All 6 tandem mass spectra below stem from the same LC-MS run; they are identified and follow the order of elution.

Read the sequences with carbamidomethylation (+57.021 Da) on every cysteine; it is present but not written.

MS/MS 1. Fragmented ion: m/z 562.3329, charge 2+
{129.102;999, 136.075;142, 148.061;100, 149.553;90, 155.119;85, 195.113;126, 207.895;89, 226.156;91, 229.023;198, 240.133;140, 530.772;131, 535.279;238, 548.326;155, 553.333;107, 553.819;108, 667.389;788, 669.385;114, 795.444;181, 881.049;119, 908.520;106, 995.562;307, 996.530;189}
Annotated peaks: y6 = 667.389; y7 = 795.444; y8 = 908.520; y9 = 995.562; precursor-H2O 2+ = 553.333; precursor-NH3 2+ = 553.819
Proposed sequence: KSLQPLAPRN - strong
Organism: Homo sapiens
Observed mass: 1122.651 Da

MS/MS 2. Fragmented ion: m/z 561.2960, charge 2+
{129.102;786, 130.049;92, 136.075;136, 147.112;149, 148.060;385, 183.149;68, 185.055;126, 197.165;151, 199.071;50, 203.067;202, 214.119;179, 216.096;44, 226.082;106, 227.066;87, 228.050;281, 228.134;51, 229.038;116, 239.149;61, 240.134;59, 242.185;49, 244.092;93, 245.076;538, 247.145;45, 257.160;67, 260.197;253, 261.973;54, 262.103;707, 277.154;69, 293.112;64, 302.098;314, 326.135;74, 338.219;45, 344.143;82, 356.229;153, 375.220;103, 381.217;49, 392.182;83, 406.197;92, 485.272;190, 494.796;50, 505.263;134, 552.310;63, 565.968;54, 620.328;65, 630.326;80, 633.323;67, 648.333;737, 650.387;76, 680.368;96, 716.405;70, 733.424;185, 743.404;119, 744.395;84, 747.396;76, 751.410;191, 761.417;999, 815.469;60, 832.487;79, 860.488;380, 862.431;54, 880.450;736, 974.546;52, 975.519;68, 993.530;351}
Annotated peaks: y1 = 148.060; y2 = 262.103; b2 = 257.160; b3 = 356.229; b4 = 485.272; b5 = 648.333; b6 = 761.417; b6 2+ = 381.217; b7 = 860.488; y1-H2O = 130.049; y2-H2O = 244.092; y2-NH3 = 245.076; y3-NH3 = 344.143; b2-H2O = 239.149; b2-NH3 = 240.134; b3-H2O = 338.219; b5-H2O = 630.326; b6-H2O = 743.404; b6-NH3 = 744.395; a6 = 733.424; a7 = 832.487; int VN = 214.119; int QV = 228.134; int YL = 277.154; int EY = 293.112; int VEY = 392.182; int EYL = 406.197; int VEYL = 505.263; imm. Y = 136.075
Proposed sequence: KQVEYLVNE - very strong
Organism: Homo sapiens
Observed mass: 1120.577 Da
Likely also present: KIEAFRASLS, charge 2, m/z 561.32; its peaks: b2 = 242.185; y6 = 680.368; y7 = 751.410; y8 = 880.450; y9 = 993.530

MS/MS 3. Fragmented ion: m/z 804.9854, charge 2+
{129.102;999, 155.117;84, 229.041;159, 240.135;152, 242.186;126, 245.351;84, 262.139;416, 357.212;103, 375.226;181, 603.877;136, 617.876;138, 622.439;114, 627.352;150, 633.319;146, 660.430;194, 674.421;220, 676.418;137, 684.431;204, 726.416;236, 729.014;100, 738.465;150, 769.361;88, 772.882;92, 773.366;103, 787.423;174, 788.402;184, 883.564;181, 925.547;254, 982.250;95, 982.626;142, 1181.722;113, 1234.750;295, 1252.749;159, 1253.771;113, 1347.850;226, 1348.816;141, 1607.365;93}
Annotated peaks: y2 = 262.139; y3 = 375.226; y6 = 684.431; y8 = 883.564; y9 = 982.626; y11 = 1181.722; y12 = 1252.749; y13 2+ = 676.418; b3 = 357.212; b6 = 627.352; b7 = 726.416; b9 = 925.547; b12 = 1234.750; b12 2+ = 617.876; b13 = 1347.850; b13 2+ = 674.421; b14 2+ = 738.465; b2-H2O = 240.135; int LK = 242.186
Proposed sequence: KEVAAQVKAPLVLKD - very strong
Organism: Homo sapiens
Observed mass: 1607.956 Da

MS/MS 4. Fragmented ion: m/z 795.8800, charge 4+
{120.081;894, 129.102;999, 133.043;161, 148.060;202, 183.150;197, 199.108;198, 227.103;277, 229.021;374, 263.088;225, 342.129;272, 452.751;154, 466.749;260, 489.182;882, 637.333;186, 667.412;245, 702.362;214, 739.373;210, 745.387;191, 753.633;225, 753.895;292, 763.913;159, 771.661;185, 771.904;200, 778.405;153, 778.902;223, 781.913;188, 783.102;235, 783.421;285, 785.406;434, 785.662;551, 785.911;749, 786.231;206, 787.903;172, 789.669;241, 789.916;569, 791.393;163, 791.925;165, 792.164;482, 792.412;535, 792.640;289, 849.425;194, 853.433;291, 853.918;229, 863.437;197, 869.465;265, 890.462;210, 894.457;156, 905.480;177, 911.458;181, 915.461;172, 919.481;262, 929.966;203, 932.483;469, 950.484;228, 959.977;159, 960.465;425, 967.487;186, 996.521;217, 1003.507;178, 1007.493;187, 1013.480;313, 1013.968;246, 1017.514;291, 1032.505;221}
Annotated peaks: y1 = 148.060; y2 = 263.088; y4 = 489.182; b8 = 932.483; b8 2+ = 466.749; b11 2+ = 637.333; b13 2+ = 745.387; b17 2+ = 1013.480; b8-NH3 = 915.461; int PED = 342.129; int PSKIQL = 667.412; imm. F = 120.081; imm. C(cam) = 133.043
Proposed sequence: KYREANGLPIMESNCFDPSKIQLPEDE - strong
Organism: Homo sapiens
Observed mass: 3179.491 Da

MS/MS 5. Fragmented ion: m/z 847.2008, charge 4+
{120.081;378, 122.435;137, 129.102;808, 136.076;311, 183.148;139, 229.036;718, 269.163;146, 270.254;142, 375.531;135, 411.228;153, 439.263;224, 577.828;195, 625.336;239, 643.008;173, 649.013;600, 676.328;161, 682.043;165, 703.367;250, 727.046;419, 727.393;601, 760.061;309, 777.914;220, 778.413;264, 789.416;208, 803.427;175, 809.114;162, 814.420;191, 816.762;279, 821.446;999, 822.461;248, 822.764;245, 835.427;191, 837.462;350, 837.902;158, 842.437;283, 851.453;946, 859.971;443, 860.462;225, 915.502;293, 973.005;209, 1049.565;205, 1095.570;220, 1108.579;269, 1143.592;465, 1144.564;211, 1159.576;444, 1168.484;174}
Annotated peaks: y2 = 269.163; y4 = 439.263; y6 = 625.336; y8 = 821.446; y8 2+ = 411.228; y11 = 1108.579; b10 2+ = 577.828; b13 2+ = 727.393; b14 2+ = 777.914; b15 2+ = 851.453; b16 2+ = 915.502; b17 2+ = 973.005; b17 3+ = 649.013; b18 3+ = 703.367; b19 3+ = 727.046; b20 3+ = 760.061; b22 3+ = 822.764; y8-H2O = 803.427; b15-H2O 2+ = 842.437; imm. F = 120.081; imm. Y = 136.076; b14 2+ isotope = 778.413
Proposed sequence: KRTNQRGAEILADTFKDYAVSTVPVADGLHL - strong
Organism: Homo sapiens
Observed mass: 3384.774 Da

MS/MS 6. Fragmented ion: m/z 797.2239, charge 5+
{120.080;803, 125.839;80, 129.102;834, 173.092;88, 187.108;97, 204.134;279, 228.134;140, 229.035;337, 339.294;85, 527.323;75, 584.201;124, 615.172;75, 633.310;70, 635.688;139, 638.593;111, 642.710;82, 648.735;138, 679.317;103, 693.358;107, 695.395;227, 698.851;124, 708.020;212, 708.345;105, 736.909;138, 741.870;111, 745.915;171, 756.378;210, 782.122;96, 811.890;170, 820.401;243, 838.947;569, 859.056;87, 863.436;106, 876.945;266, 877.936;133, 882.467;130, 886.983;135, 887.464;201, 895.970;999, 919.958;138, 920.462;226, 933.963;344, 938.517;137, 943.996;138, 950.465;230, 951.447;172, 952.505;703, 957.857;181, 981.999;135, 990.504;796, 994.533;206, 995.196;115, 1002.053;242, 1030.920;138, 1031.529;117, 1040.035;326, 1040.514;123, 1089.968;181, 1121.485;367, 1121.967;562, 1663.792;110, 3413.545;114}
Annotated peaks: y2 = 204.134; y13 2+ = 698.851; y14 2+ = 756.378; y15 2+ = 820.401; y16 2+ = 876.945; y17 2+ = 933.963; y18 2+ = 990.504; y19 2+ = 1040.035; b12 2+ = 695.395; b13 2+ = 745.915; b15 2+ = 838.947; b16 2+ = 895.970; b17 2+ = 952.505; b18 2+ = 1002.053; y2-NH3 = 187.108; y15-NH3 2+ = 811.890; y18-NH3 2+ = 981.999; y19-NH3 2+ = 1031.529; b13-H2O 2+ = 736.909; b16-H2O 2+ = 886.983; b16-NH3 2+ = 887.464; b17-NH3 2+ = 943.996; int AT = 173.092; int NL = 228.134; imm. F = 120.080
Proposed sequence: KTIATSQNRIYLTADNLVLNLQDESFTRGSDSLIKG - strong
Organism: Homo sapiens
Observed mass: 3981.083 Da

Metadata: Sample source (organism): Homo sapiens. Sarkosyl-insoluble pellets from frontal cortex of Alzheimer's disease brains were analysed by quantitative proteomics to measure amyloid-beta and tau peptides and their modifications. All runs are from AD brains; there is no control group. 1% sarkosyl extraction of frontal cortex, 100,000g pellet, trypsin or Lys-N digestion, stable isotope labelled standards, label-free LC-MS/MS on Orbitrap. Sample details: material: frontal cortex; clinical group: Alzheimer's disease. Digest: Lys-N. Fragmentation by HCD; spectra measured on Orbitrap Eclipse.